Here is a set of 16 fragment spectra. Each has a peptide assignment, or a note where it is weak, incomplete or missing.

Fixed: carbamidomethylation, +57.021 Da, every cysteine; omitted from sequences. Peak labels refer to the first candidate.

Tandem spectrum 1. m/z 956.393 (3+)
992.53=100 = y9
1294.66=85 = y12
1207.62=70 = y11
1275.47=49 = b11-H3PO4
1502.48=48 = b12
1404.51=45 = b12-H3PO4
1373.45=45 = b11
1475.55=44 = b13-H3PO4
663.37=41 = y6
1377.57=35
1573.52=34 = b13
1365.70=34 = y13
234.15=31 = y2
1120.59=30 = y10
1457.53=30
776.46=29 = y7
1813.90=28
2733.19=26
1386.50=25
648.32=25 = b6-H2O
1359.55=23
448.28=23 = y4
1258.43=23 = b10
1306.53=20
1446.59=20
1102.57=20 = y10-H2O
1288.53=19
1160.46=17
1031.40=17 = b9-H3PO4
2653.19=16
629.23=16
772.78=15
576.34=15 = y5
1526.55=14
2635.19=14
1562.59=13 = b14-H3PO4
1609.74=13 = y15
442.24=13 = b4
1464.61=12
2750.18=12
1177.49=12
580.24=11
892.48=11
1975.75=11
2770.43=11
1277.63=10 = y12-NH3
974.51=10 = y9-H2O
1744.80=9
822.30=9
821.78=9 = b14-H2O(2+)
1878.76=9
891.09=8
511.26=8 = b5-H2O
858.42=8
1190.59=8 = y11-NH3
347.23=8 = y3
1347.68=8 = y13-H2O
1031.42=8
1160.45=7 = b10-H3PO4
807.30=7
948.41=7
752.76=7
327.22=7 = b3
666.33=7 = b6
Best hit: GLRDSHS[Phospho]S[Phospho]EEDEASSQTDLSQTISK
Confidence in the match: uncertain
Also possible: GLRDS[Phospho]HS[Phospho]SEEDEASSQTDLSQTISK - outside chance; GLRDS[Phospho]HSS[Phospho]EEDEASSQTDLSQTISK - outside chance
These differ only in where the modification sits.

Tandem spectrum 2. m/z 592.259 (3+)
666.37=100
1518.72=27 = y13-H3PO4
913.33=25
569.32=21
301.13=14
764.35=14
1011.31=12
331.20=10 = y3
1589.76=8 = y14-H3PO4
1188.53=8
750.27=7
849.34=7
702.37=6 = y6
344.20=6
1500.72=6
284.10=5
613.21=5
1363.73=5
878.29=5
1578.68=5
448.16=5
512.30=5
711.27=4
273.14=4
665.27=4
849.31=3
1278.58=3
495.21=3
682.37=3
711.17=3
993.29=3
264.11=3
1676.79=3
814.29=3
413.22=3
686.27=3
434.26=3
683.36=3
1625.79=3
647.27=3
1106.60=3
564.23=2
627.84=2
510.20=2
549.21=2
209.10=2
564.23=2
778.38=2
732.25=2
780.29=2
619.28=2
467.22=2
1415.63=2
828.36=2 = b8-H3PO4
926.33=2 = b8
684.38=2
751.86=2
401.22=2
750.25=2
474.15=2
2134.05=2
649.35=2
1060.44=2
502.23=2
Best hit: SADS[Phospho]DRDVFNEKPSK
Confidence in the match: uncertain
Also possible: S[Phospho]ADSDRDVFNEKPSK - uncertain
These differ only in where the modification sits.

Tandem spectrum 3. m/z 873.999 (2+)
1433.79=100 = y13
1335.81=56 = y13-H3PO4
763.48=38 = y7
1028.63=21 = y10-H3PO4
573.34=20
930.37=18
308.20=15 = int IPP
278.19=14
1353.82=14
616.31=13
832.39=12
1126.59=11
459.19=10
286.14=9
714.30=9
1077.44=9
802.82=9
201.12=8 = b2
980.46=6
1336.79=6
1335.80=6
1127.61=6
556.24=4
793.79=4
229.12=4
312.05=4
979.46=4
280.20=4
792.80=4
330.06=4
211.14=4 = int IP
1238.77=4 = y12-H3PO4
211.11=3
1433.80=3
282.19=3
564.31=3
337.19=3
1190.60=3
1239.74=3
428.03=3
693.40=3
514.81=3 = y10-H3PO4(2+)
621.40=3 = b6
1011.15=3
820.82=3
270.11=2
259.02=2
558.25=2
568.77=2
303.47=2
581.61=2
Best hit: SLIPPIPVS[Phospho]PPILAPR
Confidence in the match: probable

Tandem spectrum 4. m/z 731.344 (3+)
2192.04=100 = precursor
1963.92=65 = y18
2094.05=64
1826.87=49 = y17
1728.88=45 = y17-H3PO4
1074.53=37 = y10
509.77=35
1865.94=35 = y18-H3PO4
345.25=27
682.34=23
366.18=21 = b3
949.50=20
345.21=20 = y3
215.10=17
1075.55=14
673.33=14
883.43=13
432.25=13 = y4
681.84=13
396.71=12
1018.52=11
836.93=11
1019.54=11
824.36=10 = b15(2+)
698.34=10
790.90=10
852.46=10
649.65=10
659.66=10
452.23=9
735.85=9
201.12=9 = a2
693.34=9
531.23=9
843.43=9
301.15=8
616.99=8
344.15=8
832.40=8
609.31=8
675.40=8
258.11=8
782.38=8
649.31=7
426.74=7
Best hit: VEHGSGLTRT[Phospho]PSSEEISPTK
Confidence in the match: uncertain
Also possible: VEHGS[Phospho]GLTRTPSSEEISPTK - outside chance; VEHGSGLT[Phospho]RTPSSEEISPTK - outside chance
These differ only in where the modification sits.

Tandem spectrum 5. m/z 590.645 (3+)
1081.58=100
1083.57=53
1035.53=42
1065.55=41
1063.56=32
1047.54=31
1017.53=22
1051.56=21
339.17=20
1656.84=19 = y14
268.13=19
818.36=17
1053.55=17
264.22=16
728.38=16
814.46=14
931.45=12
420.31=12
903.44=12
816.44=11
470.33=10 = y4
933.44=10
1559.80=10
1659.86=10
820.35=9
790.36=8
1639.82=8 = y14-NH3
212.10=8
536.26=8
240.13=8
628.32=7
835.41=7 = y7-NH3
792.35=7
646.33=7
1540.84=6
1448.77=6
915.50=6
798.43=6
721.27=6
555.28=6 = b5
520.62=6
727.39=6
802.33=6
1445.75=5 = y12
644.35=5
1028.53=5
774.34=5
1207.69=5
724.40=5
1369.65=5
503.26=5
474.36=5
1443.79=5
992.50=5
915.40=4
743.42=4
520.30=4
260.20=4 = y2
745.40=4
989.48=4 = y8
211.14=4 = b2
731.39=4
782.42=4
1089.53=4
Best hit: IPNTELIHQSS[Phospho]PLLK
Confidence in the match: favoured
Also possible: IPNTELIHQS[Phospho]SPLLK - outside chance
These differ only in where the modification sits.

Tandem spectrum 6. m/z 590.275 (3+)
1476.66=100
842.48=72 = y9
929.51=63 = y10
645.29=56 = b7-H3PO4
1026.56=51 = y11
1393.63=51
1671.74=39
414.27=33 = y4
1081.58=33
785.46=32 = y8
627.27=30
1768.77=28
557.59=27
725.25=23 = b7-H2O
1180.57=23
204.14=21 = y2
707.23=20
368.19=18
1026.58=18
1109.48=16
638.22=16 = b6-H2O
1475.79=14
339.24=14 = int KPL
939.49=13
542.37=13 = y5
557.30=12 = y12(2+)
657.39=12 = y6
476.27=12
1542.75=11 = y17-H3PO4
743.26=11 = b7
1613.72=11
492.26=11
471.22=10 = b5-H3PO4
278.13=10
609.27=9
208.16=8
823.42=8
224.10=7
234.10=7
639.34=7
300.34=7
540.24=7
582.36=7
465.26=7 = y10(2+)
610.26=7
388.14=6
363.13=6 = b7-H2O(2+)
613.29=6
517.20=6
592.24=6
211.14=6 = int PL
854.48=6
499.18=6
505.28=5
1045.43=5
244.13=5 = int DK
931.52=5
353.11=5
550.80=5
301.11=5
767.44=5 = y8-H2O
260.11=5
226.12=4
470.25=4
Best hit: KS[Phospho]DSASSPSGGADKPLKG
Confidence in the match: uncertain
Also possible: KSDS[Phospho]ASSPSGGADKPLKG - uncertain; KSDSAS[Phospho]SPSGGADKPLKG - outside chance
These differ only in where the modification sits.

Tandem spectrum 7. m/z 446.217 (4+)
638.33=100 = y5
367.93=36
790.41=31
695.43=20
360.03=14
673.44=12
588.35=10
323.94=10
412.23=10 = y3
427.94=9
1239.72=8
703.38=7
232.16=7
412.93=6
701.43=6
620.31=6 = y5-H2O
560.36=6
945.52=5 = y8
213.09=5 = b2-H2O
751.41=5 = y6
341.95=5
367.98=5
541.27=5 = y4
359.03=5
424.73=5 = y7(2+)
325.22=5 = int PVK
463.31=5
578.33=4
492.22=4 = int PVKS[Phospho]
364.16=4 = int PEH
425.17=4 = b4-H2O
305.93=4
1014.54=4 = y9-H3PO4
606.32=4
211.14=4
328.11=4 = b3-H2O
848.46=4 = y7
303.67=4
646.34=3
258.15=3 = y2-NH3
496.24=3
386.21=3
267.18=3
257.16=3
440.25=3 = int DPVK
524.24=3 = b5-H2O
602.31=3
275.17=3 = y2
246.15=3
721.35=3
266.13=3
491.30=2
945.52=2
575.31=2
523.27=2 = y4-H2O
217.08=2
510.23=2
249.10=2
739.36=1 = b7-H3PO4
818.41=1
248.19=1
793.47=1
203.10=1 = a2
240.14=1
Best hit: ETDPVKS[Phospho]PPLPEHQK
Confidence in the match: uncertain
Also possible: ET[Phospho]DPVKSPPLPEHQK - uncertain
These differ only in where the modification sits.

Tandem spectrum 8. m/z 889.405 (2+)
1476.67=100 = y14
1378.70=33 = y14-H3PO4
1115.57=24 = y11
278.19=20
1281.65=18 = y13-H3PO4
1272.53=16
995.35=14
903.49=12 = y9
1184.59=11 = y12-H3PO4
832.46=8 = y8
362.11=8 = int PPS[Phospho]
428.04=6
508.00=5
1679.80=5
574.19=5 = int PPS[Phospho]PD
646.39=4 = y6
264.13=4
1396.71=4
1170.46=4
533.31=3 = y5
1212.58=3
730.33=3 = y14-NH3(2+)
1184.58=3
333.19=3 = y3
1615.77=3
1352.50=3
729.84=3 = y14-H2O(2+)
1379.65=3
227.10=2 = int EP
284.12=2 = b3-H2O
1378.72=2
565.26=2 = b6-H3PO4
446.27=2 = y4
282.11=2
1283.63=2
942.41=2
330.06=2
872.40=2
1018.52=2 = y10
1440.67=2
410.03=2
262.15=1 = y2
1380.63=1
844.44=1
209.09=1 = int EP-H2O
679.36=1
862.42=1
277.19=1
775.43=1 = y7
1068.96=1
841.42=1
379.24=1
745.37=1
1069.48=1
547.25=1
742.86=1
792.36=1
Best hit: ATEPPS[Phospho]PDAGELSLASR
Confidence in the match: secure

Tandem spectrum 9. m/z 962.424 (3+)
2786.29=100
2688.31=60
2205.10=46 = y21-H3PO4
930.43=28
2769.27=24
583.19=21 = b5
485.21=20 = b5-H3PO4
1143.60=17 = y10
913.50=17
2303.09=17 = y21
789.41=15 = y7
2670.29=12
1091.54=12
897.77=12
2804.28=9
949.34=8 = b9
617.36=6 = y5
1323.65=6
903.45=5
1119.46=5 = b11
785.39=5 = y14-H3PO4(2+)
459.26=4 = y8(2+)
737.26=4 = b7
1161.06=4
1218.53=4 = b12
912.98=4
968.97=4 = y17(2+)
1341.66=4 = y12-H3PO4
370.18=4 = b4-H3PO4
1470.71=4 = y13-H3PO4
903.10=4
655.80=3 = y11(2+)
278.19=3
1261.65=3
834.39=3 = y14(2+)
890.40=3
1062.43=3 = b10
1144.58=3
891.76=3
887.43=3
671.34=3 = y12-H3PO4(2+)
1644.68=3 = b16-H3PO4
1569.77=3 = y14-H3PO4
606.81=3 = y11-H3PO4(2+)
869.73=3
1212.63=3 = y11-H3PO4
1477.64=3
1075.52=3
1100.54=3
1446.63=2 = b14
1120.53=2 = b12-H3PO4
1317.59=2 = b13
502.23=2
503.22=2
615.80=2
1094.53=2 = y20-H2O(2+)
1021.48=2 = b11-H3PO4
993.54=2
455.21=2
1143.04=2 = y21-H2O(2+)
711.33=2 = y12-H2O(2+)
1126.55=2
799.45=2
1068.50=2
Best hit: GRS[Phospho]SDPGPDIGVVEES[Phospho]PEKGDEISLR
Confidence in the match: favoured
Also possible: GRSS[Phospho]DPGPDIGVVEES[Phospho]PEKGDEISLR - outside chance
These differ only in where the modification sits.

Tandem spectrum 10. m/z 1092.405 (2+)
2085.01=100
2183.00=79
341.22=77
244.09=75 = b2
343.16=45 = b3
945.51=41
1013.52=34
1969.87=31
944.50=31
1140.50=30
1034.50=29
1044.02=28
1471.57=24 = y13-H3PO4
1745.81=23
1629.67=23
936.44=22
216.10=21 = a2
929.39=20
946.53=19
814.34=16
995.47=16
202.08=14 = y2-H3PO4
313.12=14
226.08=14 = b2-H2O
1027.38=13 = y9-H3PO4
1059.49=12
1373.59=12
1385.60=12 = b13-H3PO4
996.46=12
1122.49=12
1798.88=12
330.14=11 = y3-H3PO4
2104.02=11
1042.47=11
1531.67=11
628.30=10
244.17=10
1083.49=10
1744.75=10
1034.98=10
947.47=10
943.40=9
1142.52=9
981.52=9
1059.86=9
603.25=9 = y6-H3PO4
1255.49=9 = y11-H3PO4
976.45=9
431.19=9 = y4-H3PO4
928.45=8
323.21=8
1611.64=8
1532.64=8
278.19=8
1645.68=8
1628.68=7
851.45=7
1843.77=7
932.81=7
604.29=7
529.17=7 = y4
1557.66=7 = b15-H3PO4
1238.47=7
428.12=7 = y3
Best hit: NEVNGTSEDIKS[Phospho]EGDTQS[Phospho]N
Confidence in the match: probable
Also possible: NEVNGTS[Phospho]EDIKSEGDTQS[Phospho]N - outside chance
These differ only in where the modification sits.

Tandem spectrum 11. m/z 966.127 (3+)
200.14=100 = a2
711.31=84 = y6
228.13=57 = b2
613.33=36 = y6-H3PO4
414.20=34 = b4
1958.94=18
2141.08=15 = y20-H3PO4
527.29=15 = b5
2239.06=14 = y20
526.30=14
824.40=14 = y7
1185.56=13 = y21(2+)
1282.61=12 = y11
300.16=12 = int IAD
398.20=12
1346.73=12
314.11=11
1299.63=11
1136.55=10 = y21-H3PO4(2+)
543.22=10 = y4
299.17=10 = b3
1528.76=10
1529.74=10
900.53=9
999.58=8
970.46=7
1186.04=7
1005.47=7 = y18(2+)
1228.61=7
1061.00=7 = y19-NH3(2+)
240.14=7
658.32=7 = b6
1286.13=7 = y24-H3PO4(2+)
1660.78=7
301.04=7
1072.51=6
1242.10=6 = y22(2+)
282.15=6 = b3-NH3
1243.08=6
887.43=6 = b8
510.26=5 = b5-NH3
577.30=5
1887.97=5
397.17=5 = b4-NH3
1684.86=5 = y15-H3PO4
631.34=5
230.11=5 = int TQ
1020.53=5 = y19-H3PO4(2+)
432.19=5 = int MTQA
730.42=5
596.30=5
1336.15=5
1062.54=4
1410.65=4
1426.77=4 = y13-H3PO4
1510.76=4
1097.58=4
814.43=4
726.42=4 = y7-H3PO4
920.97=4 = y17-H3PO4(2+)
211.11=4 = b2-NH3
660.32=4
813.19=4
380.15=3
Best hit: NIADLMTQAGVEELESENKIPAT[Phospho]QKS
Confidence in the match: uncertain
Also possible: NIADLMTQAGVEELESENKIPATQKS[Phospho] - uncertain
These differ only in where the modification sits.

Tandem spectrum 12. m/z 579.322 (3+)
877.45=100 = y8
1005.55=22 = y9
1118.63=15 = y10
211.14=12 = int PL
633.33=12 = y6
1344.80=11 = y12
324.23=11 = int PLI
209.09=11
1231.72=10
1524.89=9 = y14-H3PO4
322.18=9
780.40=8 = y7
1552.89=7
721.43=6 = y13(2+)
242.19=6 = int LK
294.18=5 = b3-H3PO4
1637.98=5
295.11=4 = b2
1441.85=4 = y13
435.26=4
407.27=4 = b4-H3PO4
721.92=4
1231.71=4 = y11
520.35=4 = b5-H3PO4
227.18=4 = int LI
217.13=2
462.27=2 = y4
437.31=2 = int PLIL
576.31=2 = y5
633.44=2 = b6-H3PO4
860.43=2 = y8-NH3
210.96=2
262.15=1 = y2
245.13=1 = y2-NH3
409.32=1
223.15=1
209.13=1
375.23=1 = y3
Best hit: LT[Phospho]PLILKPFGNSISR
Confidence in the match: secure

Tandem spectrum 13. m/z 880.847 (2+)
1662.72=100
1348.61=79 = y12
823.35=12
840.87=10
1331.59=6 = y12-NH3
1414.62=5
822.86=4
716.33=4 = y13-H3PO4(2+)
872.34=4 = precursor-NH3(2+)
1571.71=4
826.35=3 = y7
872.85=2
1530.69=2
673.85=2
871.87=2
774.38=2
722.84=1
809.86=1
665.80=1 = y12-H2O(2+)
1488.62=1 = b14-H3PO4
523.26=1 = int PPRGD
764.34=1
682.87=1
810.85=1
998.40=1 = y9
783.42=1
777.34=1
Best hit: CAT[Phospho]PPRGDFCGGTER
Confidence in the match: probable

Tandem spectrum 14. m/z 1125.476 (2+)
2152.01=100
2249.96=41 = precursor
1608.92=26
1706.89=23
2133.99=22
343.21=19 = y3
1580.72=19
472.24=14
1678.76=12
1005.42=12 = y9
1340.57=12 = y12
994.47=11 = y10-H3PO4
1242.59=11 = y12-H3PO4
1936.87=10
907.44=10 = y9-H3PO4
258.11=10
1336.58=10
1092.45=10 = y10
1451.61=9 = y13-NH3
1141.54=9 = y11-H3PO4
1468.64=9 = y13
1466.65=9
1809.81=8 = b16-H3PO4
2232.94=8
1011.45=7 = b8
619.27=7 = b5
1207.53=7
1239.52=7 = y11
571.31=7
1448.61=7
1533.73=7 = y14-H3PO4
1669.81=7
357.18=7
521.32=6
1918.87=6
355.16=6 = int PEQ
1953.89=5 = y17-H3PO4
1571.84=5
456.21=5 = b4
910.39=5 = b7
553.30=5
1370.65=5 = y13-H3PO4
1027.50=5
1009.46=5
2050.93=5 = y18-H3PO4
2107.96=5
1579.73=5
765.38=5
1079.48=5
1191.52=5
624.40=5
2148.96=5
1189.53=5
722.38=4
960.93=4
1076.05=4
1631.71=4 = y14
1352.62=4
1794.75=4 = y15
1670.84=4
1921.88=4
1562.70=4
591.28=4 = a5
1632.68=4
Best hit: TPEQYYQTFSPSSSHS[Phospho]PAR
Confidence in the match: favoured
Also possible: TPEQYYQTFSPSSS[Phospho]HSPAR - outside chance; TPEQYYQTFSPSS[Phospho]SHSPAR - outside chance
These differ only in where the modification sits.

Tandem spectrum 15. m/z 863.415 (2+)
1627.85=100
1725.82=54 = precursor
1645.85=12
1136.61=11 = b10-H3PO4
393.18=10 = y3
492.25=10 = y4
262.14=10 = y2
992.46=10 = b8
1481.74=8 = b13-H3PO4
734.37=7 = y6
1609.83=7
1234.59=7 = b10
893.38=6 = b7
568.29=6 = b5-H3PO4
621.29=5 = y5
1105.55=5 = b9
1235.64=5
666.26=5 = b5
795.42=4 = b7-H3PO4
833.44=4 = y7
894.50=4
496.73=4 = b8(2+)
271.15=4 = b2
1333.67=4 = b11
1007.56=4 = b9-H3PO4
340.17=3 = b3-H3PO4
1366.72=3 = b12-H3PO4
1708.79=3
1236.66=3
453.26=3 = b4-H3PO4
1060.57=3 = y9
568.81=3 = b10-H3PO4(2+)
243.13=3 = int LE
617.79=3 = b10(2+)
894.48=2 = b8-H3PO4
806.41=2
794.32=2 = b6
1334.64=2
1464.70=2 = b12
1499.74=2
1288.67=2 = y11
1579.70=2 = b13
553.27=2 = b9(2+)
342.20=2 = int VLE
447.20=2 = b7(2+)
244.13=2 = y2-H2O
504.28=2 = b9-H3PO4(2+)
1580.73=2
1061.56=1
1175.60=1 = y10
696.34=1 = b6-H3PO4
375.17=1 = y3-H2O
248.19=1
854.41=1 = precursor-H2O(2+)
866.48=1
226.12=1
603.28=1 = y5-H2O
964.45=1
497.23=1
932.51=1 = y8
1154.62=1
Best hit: RNS[Phospho]LDQVVLEVMDK
Confidence in the match: secure

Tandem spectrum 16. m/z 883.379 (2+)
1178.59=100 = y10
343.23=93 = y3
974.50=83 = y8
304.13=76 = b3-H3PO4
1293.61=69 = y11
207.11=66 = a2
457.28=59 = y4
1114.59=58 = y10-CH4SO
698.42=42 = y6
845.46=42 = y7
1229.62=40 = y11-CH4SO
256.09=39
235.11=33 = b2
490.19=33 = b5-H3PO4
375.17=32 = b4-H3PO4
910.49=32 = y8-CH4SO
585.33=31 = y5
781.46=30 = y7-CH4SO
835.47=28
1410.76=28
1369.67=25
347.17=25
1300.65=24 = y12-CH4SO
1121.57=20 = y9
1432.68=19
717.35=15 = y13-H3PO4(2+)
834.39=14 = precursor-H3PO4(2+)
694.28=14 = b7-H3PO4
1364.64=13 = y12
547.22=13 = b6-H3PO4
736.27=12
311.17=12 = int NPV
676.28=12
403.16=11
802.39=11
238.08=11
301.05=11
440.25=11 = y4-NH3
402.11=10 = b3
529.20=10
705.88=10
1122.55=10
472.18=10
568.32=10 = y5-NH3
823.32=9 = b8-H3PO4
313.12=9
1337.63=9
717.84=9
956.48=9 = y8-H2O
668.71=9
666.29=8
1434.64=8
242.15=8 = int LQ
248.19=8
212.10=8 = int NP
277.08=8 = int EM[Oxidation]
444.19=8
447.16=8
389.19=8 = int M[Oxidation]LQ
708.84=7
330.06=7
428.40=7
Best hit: SFS[Phospho]ADGFEM[Oxidation]LQNPVK
Confidence in the match: probable

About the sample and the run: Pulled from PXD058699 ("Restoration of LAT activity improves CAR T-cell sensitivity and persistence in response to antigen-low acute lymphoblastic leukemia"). Sample organism: Homo sapiens. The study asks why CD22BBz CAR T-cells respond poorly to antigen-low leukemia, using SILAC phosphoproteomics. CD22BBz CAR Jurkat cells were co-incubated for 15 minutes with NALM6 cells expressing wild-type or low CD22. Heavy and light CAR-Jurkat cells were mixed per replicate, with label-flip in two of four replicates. SDS/TCEP lysis, SP3 digestion with Lys-C/trypsin, TiO2 then Fe-NTA phosphopeptide enrichment, high-pH C18 fractionation into 12 concatenated fractions; SILAC (light/medium/heavy) analysed on Q Exactive HF-X. Enzyme used for proteolysis: trypsin. For these measurements the instrument was Q Exactive HF-X. Where isotope peaks gave a fragment's charge, it was converted to its singly charged m/z.